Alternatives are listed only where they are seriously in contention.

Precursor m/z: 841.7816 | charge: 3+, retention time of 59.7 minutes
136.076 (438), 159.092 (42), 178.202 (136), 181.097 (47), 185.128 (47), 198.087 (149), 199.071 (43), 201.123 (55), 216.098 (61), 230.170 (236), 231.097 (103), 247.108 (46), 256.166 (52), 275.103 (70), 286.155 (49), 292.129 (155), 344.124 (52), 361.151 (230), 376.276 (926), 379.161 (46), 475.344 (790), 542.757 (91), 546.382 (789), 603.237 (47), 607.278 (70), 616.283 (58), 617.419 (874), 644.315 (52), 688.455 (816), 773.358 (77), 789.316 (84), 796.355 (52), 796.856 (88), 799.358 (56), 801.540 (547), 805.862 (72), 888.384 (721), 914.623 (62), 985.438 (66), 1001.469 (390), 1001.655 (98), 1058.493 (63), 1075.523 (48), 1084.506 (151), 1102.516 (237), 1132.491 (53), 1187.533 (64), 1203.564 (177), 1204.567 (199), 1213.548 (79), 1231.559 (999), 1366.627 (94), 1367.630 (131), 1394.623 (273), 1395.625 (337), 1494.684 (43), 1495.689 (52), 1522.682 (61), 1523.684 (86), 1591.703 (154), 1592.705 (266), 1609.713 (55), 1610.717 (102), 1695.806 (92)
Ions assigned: y1 376.276, y2 475.344, y3 546.382, y4 617.419, y5 688.455, y6 801.540, y7 914.623, y8 1001.655, b2 286.155, b5 644.315, b6 773.358, b7 888.384, b8 1001.469, b9 1102.516, b10 1231.559, b10^2 616.283, b11 1394.623, b12 1522.682, b13 1609.713, b9-18 1084.506, b9-18^2 542.757, b10-18 1213.548, b10-18^2 607.278, b13-18 1591.703, b13-18^2 796.355, a10 1203.564, a11 1366.627, a12 1494.684, LA internal 185.128, QS-18 internal 198.087, SI internal 201.123, QS internal 216.098, TE internal 231.097, LAA internal 256.166, YQ internal 292.129, YQS-18 internal 361.151, YQS internal 379.161, Imm-Y 136.076, Imm-W 159.092, intact tag 230.170, b13-18^2 M+1 796.856, a10 M+1 1204.567, a11 M+1 1367.630, b11 M+1 1395.625, a12 M+1 1495.689, b12 M+1 1523.684, b13-18 M+1 1592.705, b13 M+1 1610.717
ID: VWSRDEDITEYQSILAAAVK(+229.16) (99%)
Modifications: a TMT 6/10/11-plex tag on K20
Elemental formula: C110[13C]4H180N27[15N]O36
Theoretical neutral mass: 2522.3220 Da
Explained intensity: 92%
Bonds covered: 16 of 19
Organism: Mus musculus
Order not fixed by the main ion series: V1-W2, S3-D5

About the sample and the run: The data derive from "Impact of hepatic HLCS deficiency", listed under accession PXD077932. The sample comes from Mus musculus. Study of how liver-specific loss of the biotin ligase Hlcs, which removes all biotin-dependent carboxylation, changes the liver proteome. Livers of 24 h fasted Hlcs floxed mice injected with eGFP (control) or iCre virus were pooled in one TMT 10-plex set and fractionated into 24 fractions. The sample: run type: fraction series; material: liver; genotype: Hlcs floxed; time: 24 h fasted; tmt mix: eGFP-injected control and iCre-injected Hlcs liver knockout; fraction: 2. Digest: trypsin. Acquired on Orbitrap Fusion Lumos with HCD.